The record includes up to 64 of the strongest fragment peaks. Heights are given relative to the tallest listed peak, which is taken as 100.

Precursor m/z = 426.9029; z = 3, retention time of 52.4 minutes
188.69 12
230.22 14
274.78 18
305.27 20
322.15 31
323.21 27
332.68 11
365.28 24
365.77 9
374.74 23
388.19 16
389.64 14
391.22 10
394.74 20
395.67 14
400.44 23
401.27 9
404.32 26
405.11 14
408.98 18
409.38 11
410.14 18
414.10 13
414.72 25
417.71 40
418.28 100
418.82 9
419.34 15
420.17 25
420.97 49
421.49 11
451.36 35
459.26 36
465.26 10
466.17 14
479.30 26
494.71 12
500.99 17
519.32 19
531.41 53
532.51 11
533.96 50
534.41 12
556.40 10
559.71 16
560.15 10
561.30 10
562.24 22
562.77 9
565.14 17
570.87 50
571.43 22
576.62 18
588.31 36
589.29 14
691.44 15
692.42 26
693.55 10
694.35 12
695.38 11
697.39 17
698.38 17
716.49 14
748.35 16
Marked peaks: 418.28 b1, 531.41 b2, 420.97 parent-H2O(3+), 588.31 y4, 459.26 y3, 322.15 y2, 479.30 b5(2+), 374.74 y5(2+), 748.35 y5, 691.44 b3, 589.29 y4 iso1, 532.51 b2 iso1
Suggested sequence: [+304.2071]-LLC[+57.0215]EHFR (99%)
Theoretical neutral mass: 1277.6875 Da | Mass error: -0.5 ppm | Share of listed intensity explained: 31% | Backbone bonds with an ion: 5 of 6 | Protein match: Aminoacyl tRNA synthase complex-interacting multifunctional protein 2 (AIMP2, Q13155) | Position in protein: 141-147 | Taxon: Homo sapiens | Measured neutral mass: 1277.687 Da | Residues whose order the peaks leave open: F6-R7

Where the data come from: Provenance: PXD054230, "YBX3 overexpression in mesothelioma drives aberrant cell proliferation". Sample species: Homo sapiens. Experimental condition: material: cultured cells; mixed conditions: mesothelioma patient-derived cell lines 7T, 8T, 13T and healthy primary control cells. Proteins were subjected to digestion with trypsin. Fragmentation by CID; spectra measured on Orbitrap Fusion Lumos. MS2 resolution: low (0.5 m/z tolerance).